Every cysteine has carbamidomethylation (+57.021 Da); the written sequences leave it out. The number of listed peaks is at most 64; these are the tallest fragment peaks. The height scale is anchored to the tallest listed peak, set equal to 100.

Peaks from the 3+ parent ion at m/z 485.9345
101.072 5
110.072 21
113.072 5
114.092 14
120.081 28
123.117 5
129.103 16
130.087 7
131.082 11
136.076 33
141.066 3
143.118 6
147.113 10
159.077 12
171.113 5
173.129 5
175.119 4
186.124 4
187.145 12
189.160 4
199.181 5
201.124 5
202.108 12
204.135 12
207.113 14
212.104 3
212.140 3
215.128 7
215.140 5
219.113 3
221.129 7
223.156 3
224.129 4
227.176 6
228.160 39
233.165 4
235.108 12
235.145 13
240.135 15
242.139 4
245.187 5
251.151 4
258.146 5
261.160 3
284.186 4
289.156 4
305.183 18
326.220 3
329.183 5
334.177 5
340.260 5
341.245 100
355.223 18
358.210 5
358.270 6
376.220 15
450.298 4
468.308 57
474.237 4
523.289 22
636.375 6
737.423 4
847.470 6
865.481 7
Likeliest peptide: GTVAYVGATLFATGK - near certain
Modifications: none | Elemental formula: C67H106N16O20 | Monoisotopic mass: 1454.7769 Da | Explained intensity: 36% | Backbone bonds with an ion: 11 of 14 | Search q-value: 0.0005 | Protein: Dynactin subunit 1 (DCTN1, Q14203) | Taxon: Homo sapiens | Neutral mass: 1454.782 Da
Labelled peaks:
101.072 5 unknown
110.072 21 unknown
113.072 5 unknown
114.092 14 unknown
120.081 28 imm. F
123.117 5 unknown
129.103 16 y1-H2O
130.087 7 y1-NH3
131.082 11 a2
136.076 33 imm. Y
141.066 3 b2-H2O
143.118 6 unknown
147.113 10 y1
159.077 12 b2
171.113 5 unknown
173.129 5 unknown
175.119 4 unknown
186.124 4 y2-H2O
187.145 12 unknown
189.160 4 unknown
199.181 5 unknown
201.124 5 unknown
202.108 12 unknown
204.135 12 y2
207.113 14 unknown
212.104 3 unknown
212.140 3 unknown
215.128 7 unknown
215.140 5 unknown
219.113 3 unknown
221.129 7 unknown
223.156 3 unknown
224.129 4 unknown
227.176 6 unknown
228.160 39 unknown
233.165 4 unknown
235.108 12 unknown
235.145 13 unknown
240.135 15 b3-H2O
242.139 4 unknown
245.187 5 unknown
251.151 4 unknown
258.146 5 b3
261.160 3 unknown
284.186 4 unknown
289.156 4 unknown
305.183 18 y3
326.220 3 unknown
329.183 5 b4
334.177 5 VAY internal
340.260 5 unknown
341.245 100 unknown
355.223 18 unknown
358.210 5 y4-H2O
358.270 6 unknown
376.220 15 y4
450.298 4 unknown
468.308 57 unknown
474.237 4 b5-H2O
523.289 22 y5
636.375 6 y6
737.423 4 y7
847.470 6 y9-H2O
865.481 7 y9

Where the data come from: Source species: Homo sapiens. The sample: strain: U2OS; material: cells; treatment: MG132 (proteasome inhibitor); dose: 10 µM; time: 4 h; medium: DMEM with 10% fetal bovine serum; extract: diGly (K-ε-GG) antibody enrichment; fraction: pool P2. Protease: trypsin. Instrument: Q Exactive (fragmentation by HCD).